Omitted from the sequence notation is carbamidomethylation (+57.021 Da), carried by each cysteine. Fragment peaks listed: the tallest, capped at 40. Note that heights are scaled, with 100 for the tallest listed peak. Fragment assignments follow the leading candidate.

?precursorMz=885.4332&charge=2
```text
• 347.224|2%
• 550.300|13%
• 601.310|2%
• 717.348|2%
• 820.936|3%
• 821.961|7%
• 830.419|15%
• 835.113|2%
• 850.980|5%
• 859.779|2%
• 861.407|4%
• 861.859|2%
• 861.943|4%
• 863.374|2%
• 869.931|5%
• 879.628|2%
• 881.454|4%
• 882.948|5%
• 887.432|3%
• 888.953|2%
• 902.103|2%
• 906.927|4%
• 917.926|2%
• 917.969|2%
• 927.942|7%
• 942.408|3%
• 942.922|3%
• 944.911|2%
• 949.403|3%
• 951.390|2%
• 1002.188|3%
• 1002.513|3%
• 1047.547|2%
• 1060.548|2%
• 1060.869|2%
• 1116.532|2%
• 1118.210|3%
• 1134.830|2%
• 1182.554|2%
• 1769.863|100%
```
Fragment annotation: 347.22 = y3 +ISK | 1182.55 = y10 | 951.39 = y8-NH3 | 1769.86 = p
Suggested sequence: VIGGNFTIDEFDDISK 0.60 or something else 0.40

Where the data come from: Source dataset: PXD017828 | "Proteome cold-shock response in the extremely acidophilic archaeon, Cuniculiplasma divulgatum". Sample species: Cuniculiplasma divulgatum. The sample: strain: S5 (JCM 30642T); material: cells; medium: modified DSMZ medium 88. Protein cleavage by trypsin.